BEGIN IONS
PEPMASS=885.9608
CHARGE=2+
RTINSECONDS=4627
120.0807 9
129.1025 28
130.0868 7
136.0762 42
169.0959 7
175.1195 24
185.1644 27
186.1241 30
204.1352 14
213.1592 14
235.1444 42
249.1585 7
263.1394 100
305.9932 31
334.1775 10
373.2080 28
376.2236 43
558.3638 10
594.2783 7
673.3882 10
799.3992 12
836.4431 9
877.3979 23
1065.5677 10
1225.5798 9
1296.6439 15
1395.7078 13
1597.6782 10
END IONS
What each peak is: 204.1352 (y2+), 558.3638 (y6+), 673.3882 (y7+), 836.4431 (y8+), 1065.5677 (y11+), 1225.5798 (y12+), 1296.6439 (y13+), 1395.7078 (y14+), 263.1394 (b2+), 376.2236 (b3+), 129.1025 (y1-H2O+), 130.0868 (y1-NH3+), 186.1241 (y2-H2O+), 235.1444 (a2+), 185.1644 (int(IV-CO)), 213.1592 (int(IV)), 136.0762 (Imm-Y)
Hits:
#1 VYIVAC[+57.0215]GTAYN[+0.9840]AGLLGK	98%
Modifications: carbamidomethylation on C6 and deamidation on N11 | Monoisotopic mass: 1769.9022 Da | Precursor error: +2.7 ppm | Explained intensity: 72% | Bond coverage: 9 of 16 | Protein: Glutamine--fructose-6-phosphate aminotransferase [isomerizing] (glmS, Q18CK9) | Species: Clostridioides difficile | Precursor neutral mass: 1769.907 Da

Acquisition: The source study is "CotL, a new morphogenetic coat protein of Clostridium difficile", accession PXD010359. The sample originates from Clostridioides difficile 630. Experimental condition: strain: 630; material: spores; extract: total spore proteins, urea 8 M. Digestion was done with trypsin. The spectra come from Q Exactive HF, and fragmentation was by HCD.